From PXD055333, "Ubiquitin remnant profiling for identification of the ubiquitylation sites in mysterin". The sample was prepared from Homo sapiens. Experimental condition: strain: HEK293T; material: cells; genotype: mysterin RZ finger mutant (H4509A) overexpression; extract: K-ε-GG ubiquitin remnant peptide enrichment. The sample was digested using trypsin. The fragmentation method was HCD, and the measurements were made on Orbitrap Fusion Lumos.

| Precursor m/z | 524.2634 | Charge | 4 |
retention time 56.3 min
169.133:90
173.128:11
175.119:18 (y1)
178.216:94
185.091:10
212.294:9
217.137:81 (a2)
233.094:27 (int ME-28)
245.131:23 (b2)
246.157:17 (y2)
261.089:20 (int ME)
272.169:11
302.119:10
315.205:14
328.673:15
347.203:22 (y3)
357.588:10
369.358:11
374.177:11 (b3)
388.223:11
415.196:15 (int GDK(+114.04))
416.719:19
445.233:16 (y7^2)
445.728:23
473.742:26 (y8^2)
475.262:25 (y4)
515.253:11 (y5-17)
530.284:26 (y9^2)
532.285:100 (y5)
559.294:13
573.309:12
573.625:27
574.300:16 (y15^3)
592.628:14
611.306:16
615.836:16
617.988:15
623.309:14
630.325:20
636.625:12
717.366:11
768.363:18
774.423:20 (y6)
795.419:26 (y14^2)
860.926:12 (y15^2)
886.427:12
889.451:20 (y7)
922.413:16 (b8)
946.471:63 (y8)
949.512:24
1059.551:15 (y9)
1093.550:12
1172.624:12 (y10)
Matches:
- LMEMSKDSLLGDK(+114.04)GQTAR 99%
Modified residues: a diglycine remnant of ubiquitin on K13; Theoretical neutral mass: 2093.0245 Da; Mass error: -0.0 ppm; Protein match: DNA replication licensing factor MCM7 (MCM7, P33993); Species: Homo sapiens; Precursor neutral mass: 2093.024 Da